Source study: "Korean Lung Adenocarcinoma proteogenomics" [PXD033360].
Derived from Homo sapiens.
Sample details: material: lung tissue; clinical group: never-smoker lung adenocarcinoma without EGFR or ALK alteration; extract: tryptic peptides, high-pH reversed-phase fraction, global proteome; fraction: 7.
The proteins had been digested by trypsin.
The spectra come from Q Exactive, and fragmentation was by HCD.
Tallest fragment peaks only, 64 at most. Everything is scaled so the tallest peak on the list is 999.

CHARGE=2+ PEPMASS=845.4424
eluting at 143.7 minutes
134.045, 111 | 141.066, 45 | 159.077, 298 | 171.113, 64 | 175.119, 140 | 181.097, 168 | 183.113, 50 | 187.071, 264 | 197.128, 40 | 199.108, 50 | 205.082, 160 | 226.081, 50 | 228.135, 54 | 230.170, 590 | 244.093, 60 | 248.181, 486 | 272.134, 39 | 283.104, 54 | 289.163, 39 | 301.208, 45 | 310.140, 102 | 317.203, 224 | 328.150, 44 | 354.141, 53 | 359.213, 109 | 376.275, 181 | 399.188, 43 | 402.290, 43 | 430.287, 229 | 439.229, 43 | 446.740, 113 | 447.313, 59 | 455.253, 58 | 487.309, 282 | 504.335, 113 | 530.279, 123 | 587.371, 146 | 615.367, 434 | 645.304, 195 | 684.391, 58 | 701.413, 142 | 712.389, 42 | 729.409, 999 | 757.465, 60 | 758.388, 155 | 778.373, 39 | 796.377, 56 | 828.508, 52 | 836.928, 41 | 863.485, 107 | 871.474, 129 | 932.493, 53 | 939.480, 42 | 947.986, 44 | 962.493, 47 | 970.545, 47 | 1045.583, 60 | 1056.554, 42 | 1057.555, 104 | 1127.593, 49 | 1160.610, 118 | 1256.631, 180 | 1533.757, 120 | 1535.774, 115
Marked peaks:
m/z 175.119: y1
m/z 230.170: intact tag
m/z 272.134: y2-NH3
m/z 289.163: y2
m/z 301.208: b1
m/z 530.279: b3
m/z 645.304: b4
m/z 758.388: b5
m/z 836.928: parent-NH3^2
m/z 871.474: b6
m/z 932.493: y7
m/z 970.545: b7
m/z 1045.583: y8
m/z 1160.610: y9
Interpretation: [+229.1629]-ANDDIIVNW[+31.9898]VNR
Probability: 40%
Alternatives: another sequence or form (prob. 60%)
Neutral mass: 1688.870 Da